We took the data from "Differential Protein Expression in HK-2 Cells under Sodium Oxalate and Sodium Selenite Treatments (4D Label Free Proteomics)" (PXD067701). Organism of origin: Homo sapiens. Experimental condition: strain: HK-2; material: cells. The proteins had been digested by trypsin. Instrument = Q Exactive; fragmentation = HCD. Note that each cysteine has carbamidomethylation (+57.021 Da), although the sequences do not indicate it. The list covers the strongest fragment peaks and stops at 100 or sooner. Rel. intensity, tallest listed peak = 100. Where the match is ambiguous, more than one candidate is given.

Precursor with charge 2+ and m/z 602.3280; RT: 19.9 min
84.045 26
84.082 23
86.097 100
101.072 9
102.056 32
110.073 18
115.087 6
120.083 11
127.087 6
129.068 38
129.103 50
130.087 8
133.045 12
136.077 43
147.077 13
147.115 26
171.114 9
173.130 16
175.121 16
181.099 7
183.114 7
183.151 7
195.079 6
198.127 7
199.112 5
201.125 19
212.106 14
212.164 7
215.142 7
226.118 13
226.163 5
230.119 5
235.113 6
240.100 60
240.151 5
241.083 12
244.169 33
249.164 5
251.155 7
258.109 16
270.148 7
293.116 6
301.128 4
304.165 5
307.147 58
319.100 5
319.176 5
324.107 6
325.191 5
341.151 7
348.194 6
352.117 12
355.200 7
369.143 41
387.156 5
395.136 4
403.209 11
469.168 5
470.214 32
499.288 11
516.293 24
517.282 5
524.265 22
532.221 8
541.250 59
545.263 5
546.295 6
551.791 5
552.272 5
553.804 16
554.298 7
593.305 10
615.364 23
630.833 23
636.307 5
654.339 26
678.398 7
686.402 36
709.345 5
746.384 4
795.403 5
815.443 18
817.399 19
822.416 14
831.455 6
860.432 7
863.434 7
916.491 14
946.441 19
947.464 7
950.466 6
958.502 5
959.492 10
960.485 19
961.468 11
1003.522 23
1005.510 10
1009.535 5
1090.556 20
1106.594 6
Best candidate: ISSTEAVLNNR
Posterior probability: 99%
Next best: none found
Theoretical neutral mass: 1202.6255 Da
Share of listed intensity explained: 26%
Cleavages seen: 9 of 10
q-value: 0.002
Cleavage: one end was not made by the enzyme
Order taken from the database: none
Fragment annotation: 84.045 immonium E-H2O, 86.097 immonium L/I, 102.056 immonium E, 173.130 a(2), 175.121 y(1), 183.114 b(2)-H2O, 201.125 b(2), 270.148 b(3)-H2O, 403.209 y(3), 516.293 y(4), 615.364 y(5), 686.402 y(6), 815.443 y(7), 916.491 y(8), 1003.522 y(9), 1090.556 y(10)